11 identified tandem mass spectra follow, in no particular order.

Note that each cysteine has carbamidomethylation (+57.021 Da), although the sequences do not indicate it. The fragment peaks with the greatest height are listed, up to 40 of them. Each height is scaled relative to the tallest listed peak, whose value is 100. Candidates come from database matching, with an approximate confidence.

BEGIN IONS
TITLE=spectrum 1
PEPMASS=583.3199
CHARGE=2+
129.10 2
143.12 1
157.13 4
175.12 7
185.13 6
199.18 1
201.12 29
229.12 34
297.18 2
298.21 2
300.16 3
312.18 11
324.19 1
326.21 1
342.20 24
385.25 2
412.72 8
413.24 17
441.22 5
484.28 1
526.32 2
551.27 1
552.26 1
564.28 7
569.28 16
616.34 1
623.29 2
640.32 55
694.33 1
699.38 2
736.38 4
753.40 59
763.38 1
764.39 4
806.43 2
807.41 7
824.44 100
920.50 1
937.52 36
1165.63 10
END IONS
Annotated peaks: 175.12 is y1 +R | 312.18 is y2 +H | 441.22 is y3 +E | 569.28 is y4 +Q | 640.32 is y5 +A | 753.40 is y6 +L | 824.44 is y7 +A | 412.72 is y7^2 | 937.52 is y8 +I | 229.12 is b2 +DL | 342.20 is b3 +I | 413.24 is b4 +A | 526.32 is b5 +L | 551.27 is y4-H2O | 552.26 is y4-NH3 | 623.29 is y5-NH3 | 806.43 is y7-H2O | 807.41 is y7-NH3 | 920.50 is y8-NH3 | 324.19 is b3-H2O | 201.12 is a2 | 385.25 is a4 | 1165.63 is p | 157.13 is int. IA-CO | 185.13 is int. IA | 298.21 is int. LIA
Top hit: DLIALAQEHR [0.99]
PTMs: none
Chemical formula: C50H84N16O16
Calculated mass: 1164.6251 Da
Error: +0.1 ppm
Explained intensity: 93%
Bonds covered: 8 of 9

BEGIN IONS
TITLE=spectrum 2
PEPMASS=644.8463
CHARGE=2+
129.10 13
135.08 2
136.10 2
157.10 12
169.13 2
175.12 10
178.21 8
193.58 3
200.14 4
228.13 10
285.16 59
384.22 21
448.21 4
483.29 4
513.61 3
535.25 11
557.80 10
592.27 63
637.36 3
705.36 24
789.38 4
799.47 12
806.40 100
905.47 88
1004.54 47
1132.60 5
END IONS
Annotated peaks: 175.12 is y1 +R | 448.21 is y4 +GSE | 535.25 is y5 +S | 592.27 is y6 +G | 705.36 is y7 +L | 806.40 is y8 +T | 905.47 is y9 +V | 1004.54 is y10 +V | 1132.60 is y11 +Q | 157.10 is b2 +GV | 285.16 is b3 +Q | 384.22 is b4 +V | 483.29 is b5 +V | 789.38 is y8-NH3 | 557.80 is y11-H2O^2 | 129.10 is a2 | 200.14 is int. VQ-CO | 228.13 is int. VQ
Top hit: GVQVVTLGSGSER [0.99]
PTMs: none
Chemical formula: C53H93N17O20
Calculated mass: 1287.6783 Da
Error: -0.2 ppm
Explained intensity: 93%
Bonds covered: 9 of 12

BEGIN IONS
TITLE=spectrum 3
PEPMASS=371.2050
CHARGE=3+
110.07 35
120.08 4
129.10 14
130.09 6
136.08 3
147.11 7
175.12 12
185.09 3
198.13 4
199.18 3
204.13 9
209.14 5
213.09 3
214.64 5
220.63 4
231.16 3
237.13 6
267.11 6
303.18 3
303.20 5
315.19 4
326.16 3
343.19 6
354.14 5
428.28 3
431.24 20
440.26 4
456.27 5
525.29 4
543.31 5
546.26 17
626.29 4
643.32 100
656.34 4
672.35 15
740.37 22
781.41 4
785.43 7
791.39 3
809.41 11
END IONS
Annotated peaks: 147.11 is y1 +K | 204.13 is y2 +G | 303.20 is y3 +V | 440.26 is y4 +H | 220.63 is y4^2 | 656.34 is y6 +SE | 343.19 is b2 +RW | 456.27 is b3 +L | 543.31 is b4 +S | 672.35 is b5 +E | 809.41 is b6 +H | 129.10 is y1-H2O | 130.09 is y1-NH3 | 326.16 is b2-NH3 | 525.29 is b4-H2O | 791.39 is b6-H2O | 315.19 is a2 | 428.28 is a3 | 781.41 is a6 | 354.14 is int. SEH | 110.07 is H immonium
Top hit: RWLSEHVGK [0.99]
PTMs: none
Chemical formula: C50H78N16O13
Calculated mass: 1110.5934 Da
Error: -0.2 ppm
Explained intensity: 40%
Bonds covered: 7 of 8

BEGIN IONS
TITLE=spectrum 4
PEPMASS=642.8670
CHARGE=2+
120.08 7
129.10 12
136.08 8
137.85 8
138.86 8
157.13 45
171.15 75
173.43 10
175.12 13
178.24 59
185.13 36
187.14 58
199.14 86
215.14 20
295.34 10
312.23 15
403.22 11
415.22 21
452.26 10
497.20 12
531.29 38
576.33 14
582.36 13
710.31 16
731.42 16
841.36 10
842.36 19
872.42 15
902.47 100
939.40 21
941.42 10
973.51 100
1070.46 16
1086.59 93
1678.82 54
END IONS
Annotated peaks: 531.29 is y6 | 902.47 is y10 | 973.51 is y11 +A | 1086.59 is y12 +L | 199.14 is b2 +VV | 312.23 is b3 +L | 129.10 is y1-H2O | 171.15 is a2 | 157.13 is int. LA-CO | 185.13 is int. LA
Top hit: VVLAGNSLGGVGNK [0.90]
PTMs: none
Chemical formula: C55H97N17O18
Calculated mass: 1283.7197 Da
Error: -0.2 ppm
Explained intensity: 57%
Bonds covered: 4 of 13

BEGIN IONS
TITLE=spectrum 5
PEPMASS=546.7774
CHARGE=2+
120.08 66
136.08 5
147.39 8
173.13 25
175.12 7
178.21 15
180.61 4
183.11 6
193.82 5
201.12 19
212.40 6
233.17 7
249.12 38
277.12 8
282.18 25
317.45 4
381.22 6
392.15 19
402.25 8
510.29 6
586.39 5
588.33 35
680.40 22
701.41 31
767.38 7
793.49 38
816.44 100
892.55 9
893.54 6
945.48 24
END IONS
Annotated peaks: 175.12 is y1 +R | 402.25 is y3 +NI | 588.33 is y4 +W | 701.41 is y5 +I | 816.44 is y6 +D | 945.48 is y7 +E | 277.12 is b2 +FE | 392.15 is b3 +D | 249.12 is a2 | 120.08 is F immonium
Top hit: FEDIWNIR [0.99]
PTMs: none
Chemical formula: C51H73N13O14
Calculated mass: 1091.5400 Da
Error: +0.2 ppm
Explained intensity: 60%
Bonds covered: 6 of 7

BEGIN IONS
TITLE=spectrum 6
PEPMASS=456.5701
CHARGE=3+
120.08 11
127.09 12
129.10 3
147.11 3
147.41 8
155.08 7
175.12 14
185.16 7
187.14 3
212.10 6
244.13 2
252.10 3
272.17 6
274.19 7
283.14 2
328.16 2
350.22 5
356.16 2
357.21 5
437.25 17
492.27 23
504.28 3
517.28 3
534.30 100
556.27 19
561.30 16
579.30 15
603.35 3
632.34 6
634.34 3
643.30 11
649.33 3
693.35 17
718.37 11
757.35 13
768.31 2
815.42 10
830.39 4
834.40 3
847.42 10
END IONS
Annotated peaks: 175.12 is y1 +R | 274.19 is y2 +V | 437.25 is y3 +Y | 534.30 is y4 +P | 649.33 is y5 +D | 244.13 is b2 +KD | 357.21 is b3 +I | 504.28 is b4 +F | 561.30 is b5 +G | 632.34 is b6 +A | 834.40 is b8 +SD | 517.28 is y4-NH3 | 120.08 is F immonium
Top hit: KDIFGASDPYVR [0.99]
PTMs: none
Chemical formula: C62H94N16O19
Calculated mass: 1366.6881 Da
Error: +0.3 ppm
Explained intensity: 47%
Bonds covered: 10 of 11

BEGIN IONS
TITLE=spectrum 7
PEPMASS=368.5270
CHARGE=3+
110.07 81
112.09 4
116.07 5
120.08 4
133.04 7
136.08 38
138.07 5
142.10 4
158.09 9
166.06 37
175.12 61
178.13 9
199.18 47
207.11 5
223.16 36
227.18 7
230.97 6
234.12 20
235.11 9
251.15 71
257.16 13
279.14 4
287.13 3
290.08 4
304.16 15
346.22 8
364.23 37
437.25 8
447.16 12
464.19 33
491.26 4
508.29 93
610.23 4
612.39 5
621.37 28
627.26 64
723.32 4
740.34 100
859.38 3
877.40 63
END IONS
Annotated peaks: 175.12 is y1 +R | 304.16 is y2 +E | 464.19 is y3 +C | 627.26 is y4 +Y | 740.34 is y5 +L | 877.40 is y6 +H | 227.18 is b2 +LI | 364.23 is b3 +H | 158.09 is y1-NH3 | 287.13 is y2-NH3 | 447.16 is y3-NH3 | 610.23 is y4-NH3 | 723.32 is y5-NH3 | 859.38 is y6-H2O | 346.22 is b3-H2O | 199.18 is a2 | 223.16 is int. IH-CO | 251.15 is int. IH | 290.08 is int. CE | 110.07 is H immonium | 112.09 is R-NH3 immonium | 133.04 is C(cam) immonium | 136.08 is Y immonium
Top hit: LIHLYCER [0.99]
PTMs: only the fixed ones
Chemical formula: C49H78N14O13S
Calculated mass: 1102.5593 Da
Error: -0.2 ppm
Explained intensity: 73%
Bonds covered: 6 of 7

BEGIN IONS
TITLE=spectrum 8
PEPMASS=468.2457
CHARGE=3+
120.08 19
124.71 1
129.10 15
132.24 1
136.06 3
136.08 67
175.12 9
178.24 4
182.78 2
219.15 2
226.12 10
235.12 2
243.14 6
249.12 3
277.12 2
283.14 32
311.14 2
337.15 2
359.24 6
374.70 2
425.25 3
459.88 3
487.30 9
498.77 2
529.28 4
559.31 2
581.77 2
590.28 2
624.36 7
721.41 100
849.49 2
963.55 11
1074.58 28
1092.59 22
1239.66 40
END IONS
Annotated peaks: 175.12 is y1 +R | 359.24 is y3 +AL | 487.30 is y4 +Q | 624.36 is y5 +H | 721.41 is y6 +P | 849.49 is y7 +K | 425.25 is y7^2 | 963.55 is y8 +N | 1092.59 is y9 +E | 1239.66 is y10 +F | 311.14 is b2 +YF | 1074.58 is y9-H2O | 283.14 is a2 | 235.12 is int. PH | 243.14 is int. NK | 249.12 is int. FE-CO | 277.12 is int. FE | 120.08 is F immonium | 136.08 is Y immonium
Top hit: YFENKPHQALR [0.99]
PTMs: none
Chemical formula: C64H95N19O17
Calculated mass: 1401.7153 Da
Error: -0.0 ppm
Explained intensity: 87%
Bonds covered: 9 of 10

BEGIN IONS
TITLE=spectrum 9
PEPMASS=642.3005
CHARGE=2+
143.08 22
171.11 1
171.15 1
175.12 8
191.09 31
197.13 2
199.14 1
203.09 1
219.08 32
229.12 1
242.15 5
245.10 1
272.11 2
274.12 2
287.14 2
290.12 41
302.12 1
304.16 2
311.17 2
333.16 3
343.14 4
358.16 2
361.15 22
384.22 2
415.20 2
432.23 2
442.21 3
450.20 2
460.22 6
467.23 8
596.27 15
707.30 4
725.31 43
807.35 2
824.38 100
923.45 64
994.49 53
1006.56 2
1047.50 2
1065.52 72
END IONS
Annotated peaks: 175.12 is y1 +R | 304.16 is y2 +E | 467.23 is y3 +Y | 596.27 is y4 +E | 725.31 is y5 +E | 824.38 is y6 +V | 923.45 is y7 +V | 994.49 is y8 +A | 1065.52 is y9 +A | 219.08 is b2 +SM | 290.12 is b3 +A | 361.15 is b4 +A | 460.22 is b5 +V | 287.14 is y2-NH3 | 450.20 is y3-NH3 | 707.30 is y5-H2O | 807.35 is y6-NH3 | 1047.50 is y9-H2O | 272.11 is b3-H2O | 343.14 is b4-H2O | 442.21 is b5-H2O | 191.09 is a2 | 333.16 is a4 | 143.08 is int. AA | 171.11 is int. AV | 171.15 is int. VV-CO | 199.14 is int. VV | 203.09 is int. MA | 229.12 is int. VE | 242.15 is int. AAV | 274.12 is int. MAA | 358.16 is int. VEE
Top hit: SMAAVVEEYER [0.99]
PTMs: none
Chemical formula: C54H86N14O20S
Calculated mass: 1282.5864 Da
Error: +0.1 ppm
Explained intensity: 98%
Bonds covered: 9 of 10

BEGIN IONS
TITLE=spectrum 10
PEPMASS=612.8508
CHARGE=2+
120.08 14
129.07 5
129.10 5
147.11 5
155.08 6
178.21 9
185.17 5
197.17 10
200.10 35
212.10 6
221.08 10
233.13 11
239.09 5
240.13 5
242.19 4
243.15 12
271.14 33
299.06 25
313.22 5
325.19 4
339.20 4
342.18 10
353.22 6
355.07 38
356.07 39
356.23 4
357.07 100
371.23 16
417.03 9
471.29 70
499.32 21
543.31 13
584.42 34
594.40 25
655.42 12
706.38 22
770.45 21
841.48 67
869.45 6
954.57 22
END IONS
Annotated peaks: 147.11 is y1 +K | 471.29 is y4 +PNL | 655.42 is y6 +AL | 770.45 is y7 +D | 841.48 is y8 +A | 954.57 is y9 +I | 129.07 is b2 +GA | 200.10 is b3 +A | 271.14 is b4 +A | 129.10 is y1-H2O | 242.19 is y2-H2O | 356.23 is y3-H2O | 243.15 is a4 | 325.19 is int. LPN
Top hit: GAAAIADALPNLK [0.99]
PTMs: none
Chemical formula: C54H93N15O17
Calculated mass: 1223.6874 Da
Error: -0.3 ppm
Explained intensity: 40%
Bonds covered: 8 of 12

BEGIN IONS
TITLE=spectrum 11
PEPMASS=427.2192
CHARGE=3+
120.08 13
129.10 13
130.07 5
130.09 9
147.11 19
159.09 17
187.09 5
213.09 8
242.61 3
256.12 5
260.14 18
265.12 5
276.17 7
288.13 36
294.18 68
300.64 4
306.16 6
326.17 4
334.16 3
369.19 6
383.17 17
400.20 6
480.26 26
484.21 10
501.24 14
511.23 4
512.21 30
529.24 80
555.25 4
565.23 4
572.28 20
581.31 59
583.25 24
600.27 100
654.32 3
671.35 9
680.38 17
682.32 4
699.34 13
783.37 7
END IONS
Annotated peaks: 147.11 is y1 +K | 294.18 is y2 +F | 480.26 is y3 +W | 581.31 is y4 +T | 680.38 is y5 +V | 400.20 is b3 +QRD | 529.24 is b4 +E | 265.12 is b4^2 | 600.27 is b5 +A | 300.64 is b5^2 | 699.34 is b6 +V | 129.10 is y1-H2O | 130.09 is y1-NH3 | 276.17 is y2-H2O | 383.17 is b3-NH3 | 511.23 is b4-H2O | 512.21 is b4-NH3 | 256.12 is b4-H2O^2 | 583.25 is b5-NH3 | 682.32 is b6-NH3 | 783.37 is b7-NH3 | 501.24 is a4 | 572.28 is a5 | 671.35 is a6 | 260.14 is int. TW-CO | 288.13 is int. TW | 306.16 is int. WF-CO | 334.16 is int. WF | 120.08 is F immonium | 159.09 is W immonium
Top hit: QRDEAVTWFK [0.99]
PTMs: none
Chemical formula: C58H86N16O17
Calculated mass: 1278.6357 Da
Error: +0.1 ppm
Explained intensity: 93%
Bonds covered: 7 of 9

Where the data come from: Species in the dataset: Spodoptera frugiperda and Trichoplusia ni. Cell pellets lysed by sonication in RapiGest, reduced/alkylated, TCA precipitated, LysC/trypsin digested, HLB desalted, offline high-pH RP fractionation into 10 pooled fractions; nanoLC-MS/MS DDA HCD on Orbitrap Fusion Lumos. Protein digestion was performed with trypsin. The software merged each recognised isotope cluster into one peak at charge 1.